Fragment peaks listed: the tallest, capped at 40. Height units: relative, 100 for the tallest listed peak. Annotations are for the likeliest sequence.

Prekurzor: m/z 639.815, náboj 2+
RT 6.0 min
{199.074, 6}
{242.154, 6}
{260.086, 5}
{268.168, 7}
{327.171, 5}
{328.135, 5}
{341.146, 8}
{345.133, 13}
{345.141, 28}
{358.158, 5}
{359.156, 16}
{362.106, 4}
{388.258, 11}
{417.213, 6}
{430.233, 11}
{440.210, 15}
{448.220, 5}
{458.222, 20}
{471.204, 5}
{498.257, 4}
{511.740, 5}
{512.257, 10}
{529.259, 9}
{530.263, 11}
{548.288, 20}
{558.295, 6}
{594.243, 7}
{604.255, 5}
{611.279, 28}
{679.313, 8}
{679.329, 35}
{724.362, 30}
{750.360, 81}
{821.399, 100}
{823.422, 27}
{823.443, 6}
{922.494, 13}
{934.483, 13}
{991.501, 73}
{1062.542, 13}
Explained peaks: [(388.258, "y3+"), (548.288, "y4+"), (679.329, "y5+"), (750.360, "y6+"), (821.399, "y7+"), (934.483, "y8+"), (991.501, "y9+"), (1062.542, "y10+"), (345.141, "b4+"), (458.222, "b5+"), (529.259, "b6+"), (199.074, "b2-H2O+"), (440.210, "b5-H2O+")]
Ranked matches: {"DTAGLAAMC(cam)QLK": "99%"}
Explained intensity: 62% | Cleavages seen: 8 of 11 | Cleavage: one end was not made by the enzyme

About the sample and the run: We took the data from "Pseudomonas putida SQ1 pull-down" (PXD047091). Origin (species): Pseudomonas putida. Proteolytic enzyme: trypsin. Acquired on Bruker Daltonics timsTOF series.